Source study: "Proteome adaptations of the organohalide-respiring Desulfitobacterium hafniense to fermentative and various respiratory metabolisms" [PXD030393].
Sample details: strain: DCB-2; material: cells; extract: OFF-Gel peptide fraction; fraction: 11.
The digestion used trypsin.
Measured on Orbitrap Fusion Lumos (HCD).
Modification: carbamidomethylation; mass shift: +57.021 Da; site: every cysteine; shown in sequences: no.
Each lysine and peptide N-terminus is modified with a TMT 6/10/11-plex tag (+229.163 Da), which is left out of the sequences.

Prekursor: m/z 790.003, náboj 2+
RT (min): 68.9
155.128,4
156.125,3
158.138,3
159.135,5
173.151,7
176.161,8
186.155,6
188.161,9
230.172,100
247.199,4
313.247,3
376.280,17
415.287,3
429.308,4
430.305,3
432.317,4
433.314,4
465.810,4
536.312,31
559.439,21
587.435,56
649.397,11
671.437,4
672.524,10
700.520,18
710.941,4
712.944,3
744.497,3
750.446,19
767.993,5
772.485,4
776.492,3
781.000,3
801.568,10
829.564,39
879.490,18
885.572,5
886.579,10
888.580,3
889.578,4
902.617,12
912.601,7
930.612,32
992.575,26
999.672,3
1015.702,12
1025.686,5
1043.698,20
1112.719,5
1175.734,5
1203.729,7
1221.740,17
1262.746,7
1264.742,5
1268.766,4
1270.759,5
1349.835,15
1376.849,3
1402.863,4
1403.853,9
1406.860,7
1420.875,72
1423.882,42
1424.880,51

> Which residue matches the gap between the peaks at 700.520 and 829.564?
The gap comes to 129.044. The residue that fits is glutamate (E), residue mass 129.043.

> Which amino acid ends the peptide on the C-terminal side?
Lysine (K)

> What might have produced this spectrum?
KIETICK [very strong, 99%]

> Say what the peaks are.
230.17,cleaved tag
376.28,y1
465.81,b4++
536.31,y2
559.44,a1
587.44,b1
649.40,y3
672.52,a2
700.52,b2
750.45,y4
781.00,prec-H2O++
801.57,a3
829.56,b3
879.49,y5
902.62,a4
912.60,b4-H2O
930.61,b4
992.58,y6
1015.70,a5
1025.69,b5-H2O
1043.70,b5
1175.73,a6
1203.73,b6

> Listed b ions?
b1, b2, b3, b4, b5 and b6.

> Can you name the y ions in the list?
y1, y2, y3, y4, y5 and y6.

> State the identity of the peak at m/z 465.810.
The annotation at m/z 465.810 is b4++, which stands for the first 4 residues (KIET), charge 2+.

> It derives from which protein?
Formate--tetrahydrofolate ligase 1 (fhs1, Q251P8), residues 447 to 453.